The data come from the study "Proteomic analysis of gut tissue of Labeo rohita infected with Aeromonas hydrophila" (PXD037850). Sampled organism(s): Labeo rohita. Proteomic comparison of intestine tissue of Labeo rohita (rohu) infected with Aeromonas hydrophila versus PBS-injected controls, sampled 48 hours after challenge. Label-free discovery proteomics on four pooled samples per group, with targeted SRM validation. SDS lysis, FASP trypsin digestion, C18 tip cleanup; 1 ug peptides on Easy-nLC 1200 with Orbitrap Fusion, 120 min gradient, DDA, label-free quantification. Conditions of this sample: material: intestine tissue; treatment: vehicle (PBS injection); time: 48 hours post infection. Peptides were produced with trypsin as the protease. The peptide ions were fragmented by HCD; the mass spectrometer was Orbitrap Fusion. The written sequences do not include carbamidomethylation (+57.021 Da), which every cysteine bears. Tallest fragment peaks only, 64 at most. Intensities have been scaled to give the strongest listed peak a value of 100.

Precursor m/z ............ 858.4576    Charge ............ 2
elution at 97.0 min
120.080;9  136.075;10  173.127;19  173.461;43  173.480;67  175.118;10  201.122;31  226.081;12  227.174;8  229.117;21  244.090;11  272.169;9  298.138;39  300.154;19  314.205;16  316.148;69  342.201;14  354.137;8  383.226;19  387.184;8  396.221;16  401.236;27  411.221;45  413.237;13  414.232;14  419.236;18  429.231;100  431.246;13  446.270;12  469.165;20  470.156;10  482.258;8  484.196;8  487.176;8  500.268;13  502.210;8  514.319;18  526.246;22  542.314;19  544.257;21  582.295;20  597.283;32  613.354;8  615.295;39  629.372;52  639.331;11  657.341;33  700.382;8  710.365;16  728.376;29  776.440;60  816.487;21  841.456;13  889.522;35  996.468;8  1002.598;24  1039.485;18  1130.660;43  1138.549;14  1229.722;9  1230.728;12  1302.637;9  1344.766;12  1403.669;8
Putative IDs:
* ENQDVQLIFPLPFR (toss-up, 50%)
* ENQDVQIIFPLPFR (toss-up, 50%)
Leucine and isoleucine cannot be told apart here.
Neutral mass: 1714.901 Da
Fragment assignments for the first candidate:
120.080;9[Imm-F]  136.075;10[?]  173.127;19[?]  173.461;43[?]  173.480;67[?]  175.118;10[y1]  201.122;31[?]  226.081;12[b2-H2O]  227.174;8[?]  229.117;21[?]  244.090;11[b2]  272.169;9[?]  298.138;39[?]  300.154;19[?]  314.205;16[?]  316.148;69[?]  342.201;14[?]  354.137;8[b3-H2O]  383.226;19[?]  387.184;8[?]  396.221;16[?]  401.236;27[?]  411.221;45[?]  413.237;13[?]  414.232;14[?]  419.236;18[y3]  429.231;100[?]  431.246;13[?]  446.270;12[?]  469.165;20[b4-H2O]  470.156;10[?]  482.258;8[?]  484.196;8[?]  487.176;8[b4]  500.268;13[?]  502.210;8[?]  514.319;18[?]  526.246;22[?]  542.314;19[?]  544.257;21[?]  582.295;20[?]  597.283;32[?]  613.354;8[?]  615.295;39[?]  629.372;52[y5]  639.331;11[?]  657.341;33[?]  700.382;8[?]  710.365;16[?]  728.376;29[?]  776.440;60[y6]  816.487;21[?]  841.456;13[?]  889.522;35[y7]  996.468;8[?]  1002.598;24[y8]  1039.485;18[?]  1130.660;43[y9]  1138.549;14[?]  1229.722;9[y10]  1230.728;12[y10 13C]  1302.637;9[?]  1344.766;12[y11]  1403.669;8[?]